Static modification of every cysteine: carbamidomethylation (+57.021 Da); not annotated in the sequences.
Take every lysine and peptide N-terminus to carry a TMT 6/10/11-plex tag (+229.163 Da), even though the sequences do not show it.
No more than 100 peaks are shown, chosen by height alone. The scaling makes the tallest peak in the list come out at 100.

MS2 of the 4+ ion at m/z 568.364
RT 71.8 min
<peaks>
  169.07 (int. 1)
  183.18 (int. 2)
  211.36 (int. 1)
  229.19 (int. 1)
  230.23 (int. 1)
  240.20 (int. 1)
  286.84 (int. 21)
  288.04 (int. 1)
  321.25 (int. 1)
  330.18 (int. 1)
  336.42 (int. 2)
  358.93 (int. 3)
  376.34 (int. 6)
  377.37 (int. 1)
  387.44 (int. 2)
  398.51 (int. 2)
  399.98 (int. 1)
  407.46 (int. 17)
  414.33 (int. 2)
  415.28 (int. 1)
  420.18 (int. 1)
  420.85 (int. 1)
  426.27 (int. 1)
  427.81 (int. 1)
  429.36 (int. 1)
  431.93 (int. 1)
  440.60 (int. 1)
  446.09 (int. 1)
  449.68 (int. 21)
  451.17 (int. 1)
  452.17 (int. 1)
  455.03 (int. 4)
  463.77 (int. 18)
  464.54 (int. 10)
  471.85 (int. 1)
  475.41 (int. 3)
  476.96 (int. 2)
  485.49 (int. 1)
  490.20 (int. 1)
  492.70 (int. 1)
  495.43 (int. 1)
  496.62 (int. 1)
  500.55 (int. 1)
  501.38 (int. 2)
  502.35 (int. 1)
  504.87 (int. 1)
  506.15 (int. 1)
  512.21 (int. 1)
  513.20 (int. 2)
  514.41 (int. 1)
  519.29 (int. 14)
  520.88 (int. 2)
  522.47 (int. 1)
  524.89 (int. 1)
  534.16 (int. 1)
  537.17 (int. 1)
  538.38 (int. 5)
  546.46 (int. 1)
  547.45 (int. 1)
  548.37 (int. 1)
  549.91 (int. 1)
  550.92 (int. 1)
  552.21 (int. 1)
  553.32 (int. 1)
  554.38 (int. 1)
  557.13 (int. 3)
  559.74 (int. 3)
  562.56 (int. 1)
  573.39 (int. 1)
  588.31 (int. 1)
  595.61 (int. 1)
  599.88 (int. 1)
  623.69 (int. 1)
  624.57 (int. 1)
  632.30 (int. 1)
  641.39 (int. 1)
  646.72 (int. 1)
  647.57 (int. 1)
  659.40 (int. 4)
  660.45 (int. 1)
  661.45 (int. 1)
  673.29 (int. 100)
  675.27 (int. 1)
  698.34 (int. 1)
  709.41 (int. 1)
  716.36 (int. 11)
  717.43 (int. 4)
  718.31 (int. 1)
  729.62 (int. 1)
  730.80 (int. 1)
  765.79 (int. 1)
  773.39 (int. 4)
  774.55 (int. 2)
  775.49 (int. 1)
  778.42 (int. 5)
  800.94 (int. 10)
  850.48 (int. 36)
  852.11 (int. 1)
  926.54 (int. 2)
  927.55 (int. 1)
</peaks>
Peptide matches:
- ALSSAGPIPIRPPIVPVK | high, 99%
PTMs: only the fixed ones
Calculated mass: 2269.4292 Da
Bond coverage: 9 of 17
Protein: Protein MTSS 2 (MTSS2, Q765P7)
Residues: 577-594
Species: Homo sapiens
Measured neutral mass: 2269.427 Da
Ion assignments:
ion	m/z
y3^2	286.84
y1	376.34
y1+i	377.37
b7^2	407.46
b2	414.33
b2+i	415.28
b8^2	463.77
y2	475.41
y12^3	519.29
b5	659.40
b5+i	660.45
y10^2	673.29
b6	716.36
b6+i	717.43
b14^2	800.94
b15^2	850.48

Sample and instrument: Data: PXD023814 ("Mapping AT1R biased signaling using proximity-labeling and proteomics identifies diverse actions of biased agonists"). Sample organism: Homo sapiens. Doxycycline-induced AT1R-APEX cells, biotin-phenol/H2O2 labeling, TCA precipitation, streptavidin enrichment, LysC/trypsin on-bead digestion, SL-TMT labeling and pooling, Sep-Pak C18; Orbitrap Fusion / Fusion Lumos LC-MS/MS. Enzymatic digestion was performed using trypsin. Fragmented by CID. Fragments were measured at unit resolution, so match them within 0.5 m/z.